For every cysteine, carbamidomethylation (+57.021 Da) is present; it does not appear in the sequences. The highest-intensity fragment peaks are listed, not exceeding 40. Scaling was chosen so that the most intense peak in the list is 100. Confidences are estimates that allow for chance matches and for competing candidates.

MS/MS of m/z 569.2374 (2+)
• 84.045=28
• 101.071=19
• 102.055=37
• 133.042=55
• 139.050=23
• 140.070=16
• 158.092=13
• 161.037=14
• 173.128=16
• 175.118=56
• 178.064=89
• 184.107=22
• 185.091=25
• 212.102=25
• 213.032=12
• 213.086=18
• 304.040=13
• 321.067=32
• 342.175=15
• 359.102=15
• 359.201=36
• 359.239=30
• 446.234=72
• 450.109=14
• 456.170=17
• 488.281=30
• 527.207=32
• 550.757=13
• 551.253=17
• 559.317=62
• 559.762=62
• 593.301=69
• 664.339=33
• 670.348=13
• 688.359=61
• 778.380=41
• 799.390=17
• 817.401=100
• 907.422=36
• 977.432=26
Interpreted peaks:
84.045 E-H2O immonium
102.055 E immonium
133.042 a1
158.092 y1-NH3
175.118 y1
321.067 b2
359.239 y3
450.109 b3
488.281 y4
559.317 y5
670.348 y6-H2O
688.359 y6
799.390 y7-H2O
817.401 y7
977.432 y8
Peptide matches:
1. CCEEAEALR: 99%
Modifications: only the fixed ones; Chemical formula: C43H72N14O18S2; Theoretical neutral mass: 1136.4590 Da; Explained intensity: 43%; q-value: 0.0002; Residues the ladder does not order: A7-L8
Looks chimeric with: QTENAFSPSR, charge 2, m/z 568.77; its peaks: y3 359.201, y4 446.234, y5 593.301, y6 664.339, y7 778.380, y8 907.422

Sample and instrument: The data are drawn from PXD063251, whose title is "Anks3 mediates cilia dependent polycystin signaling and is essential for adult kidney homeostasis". Sample from Mus musculus. Conditions of this sample: strain: Pkd1 flox/flox; Pax8rtTA; TetOCre; material: primary kidney cell culture; extract: anti-Anks3 immunoprecipitate, 75 kDa gel band. For digestion, trypsin was used. The experiment used Q Exactive Plus as its mass spectrometer.